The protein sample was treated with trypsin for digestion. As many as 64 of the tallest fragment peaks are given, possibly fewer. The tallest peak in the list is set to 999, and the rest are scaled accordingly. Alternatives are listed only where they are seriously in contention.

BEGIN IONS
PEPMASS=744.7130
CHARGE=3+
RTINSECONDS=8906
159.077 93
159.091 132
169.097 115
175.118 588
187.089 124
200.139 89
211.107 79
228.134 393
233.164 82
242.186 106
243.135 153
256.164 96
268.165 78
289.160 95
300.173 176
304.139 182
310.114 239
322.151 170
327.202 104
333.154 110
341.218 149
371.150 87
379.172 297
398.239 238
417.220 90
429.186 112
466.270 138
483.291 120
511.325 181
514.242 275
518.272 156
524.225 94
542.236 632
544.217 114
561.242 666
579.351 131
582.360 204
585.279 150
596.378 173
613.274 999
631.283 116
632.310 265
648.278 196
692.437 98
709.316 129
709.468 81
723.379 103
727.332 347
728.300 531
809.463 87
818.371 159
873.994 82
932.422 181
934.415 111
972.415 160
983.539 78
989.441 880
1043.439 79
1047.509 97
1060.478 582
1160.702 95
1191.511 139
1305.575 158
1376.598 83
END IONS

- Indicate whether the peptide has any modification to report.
  Yes, specifically carbamidomethylation on E15.

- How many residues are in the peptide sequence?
  Peptide length = 20 residues.

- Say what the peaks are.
  y1 +R (175.118); y2 +N (289.160); y3 +Q (417.220); y4 +T (518.272); y5 +N (632.310); y6 +E[Carbamidomethyl] (818.371); y7 +N (932.422); y8 +G (989.441); y9 +A (1060.478); y10 +M (1191.511); y11 +N (1305.575); y12 +A (1376.598); b2 +LN (228.134); b3 +L (341.218); b5 +AA (483.291); b6 +L (596.378); b7 +I (709.468); y8-NH3 (972.415); y9-NH3 (1043.439); b2-NH3 (211.107); b5-NH3 (466.270); b6-NH3 (579.351); b7-NH3 (692.437); a2 (200.139); int(LAA) (256.164); int(FAN) (333.154)

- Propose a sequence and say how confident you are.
  * LNLAALIFANMAGNE[Carbamidomethyl]NTQNR (90%)

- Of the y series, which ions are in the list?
  y1, y2, y3, y4, y5, y6, y7, y8, y9, y10, y11 and y12.

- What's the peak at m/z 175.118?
  m/z 175.118 is assigned as y1, that is, the last residue (R), charge 1+.

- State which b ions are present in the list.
  b2, b3, b5, b6 and b7.

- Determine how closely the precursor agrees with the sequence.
  From the calculated m/z, 744.7112, an error of +2.4 ppm follows.